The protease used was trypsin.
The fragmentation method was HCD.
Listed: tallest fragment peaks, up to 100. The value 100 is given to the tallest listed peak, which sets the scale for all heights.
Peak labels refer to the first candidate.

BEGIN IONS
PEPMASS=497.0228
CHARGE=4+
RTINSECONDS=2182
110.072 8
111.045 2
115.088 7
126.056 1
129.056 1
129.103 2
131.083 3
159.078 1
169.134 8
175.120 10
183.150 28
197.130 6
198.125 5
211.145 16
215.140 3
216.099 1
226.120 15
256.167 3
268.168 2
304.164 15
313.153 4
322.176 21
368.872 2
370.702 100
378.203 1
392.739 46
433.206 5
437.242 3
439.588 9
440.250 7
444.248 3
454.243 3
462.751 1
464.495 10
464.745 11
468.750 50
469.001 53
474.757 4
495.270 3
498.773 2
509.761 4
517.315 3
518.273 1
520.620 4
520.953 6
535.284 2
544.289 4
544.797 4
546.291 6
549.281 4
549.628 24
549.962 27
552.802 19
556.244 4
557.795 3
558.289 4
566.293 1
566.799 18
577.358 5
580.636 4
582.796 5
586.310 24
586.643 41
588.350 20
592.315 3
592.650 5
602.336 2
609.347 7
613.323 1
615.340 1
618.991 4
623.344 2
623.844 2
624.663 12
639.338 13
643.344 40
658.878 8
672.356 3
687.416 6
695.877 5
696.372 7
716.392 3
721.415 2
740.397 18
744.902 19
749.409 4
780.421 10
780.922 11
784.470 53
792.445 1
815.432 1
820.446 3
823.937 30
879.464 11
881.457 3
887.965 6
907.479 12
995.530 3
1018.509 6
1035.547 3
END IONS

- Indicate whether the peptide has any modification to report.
  No, none to report.

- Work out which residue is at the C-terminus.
  R = arginine.

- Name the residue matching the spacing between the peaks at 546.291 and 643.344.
  The separation is 97.053, consistent with proline (P) at residue mass 97.053.

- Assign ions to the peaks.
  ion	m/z
y1	175.120
y2	304.164
y3	433.206
y4	546.291
y5	643.344
y5²⁺	322.176
y6	740.397
y6²⁺	370.702
y9²⁺	552.802
y9³⁺	368.872
y10²⁺	602.336
y11²⁺	658.878
y11³⁺	439.588
y12²⁺	716.392
y13²⁺	744.902
y14²⁺	780.421
y14³⁺	520.620
y15²⁺	823.937
y15³⁺	549.628
y16²⁺	887.965
y16³⁺	592.315
y17³⁺	624.663
y17⁴⁺	468.750
b2	211.145
b12²⁺	623.344
y9-NH3²⁺	544.289
y15-NH3²⁺	815.432
a2	183.150
internal SA-CO	131.083
internal SA	159.078
internal PQ-CO	198.125
internal QS	216.099
internal PQ	226.120
internal PQS	313.153
internal PPLE	437.242
imm H	110.072
y17⁴⁺ 13C	469.001
y14³⁺ 13C	520.953
y15³⁺ 13C	549.962
y16³⁺ 13C	592.650
b12²⁺ 13C	623.844
y14²⁺ 13C	780.922

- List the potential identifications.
  * LPQSAGDLVRAHPPLEER (prob. 0.99)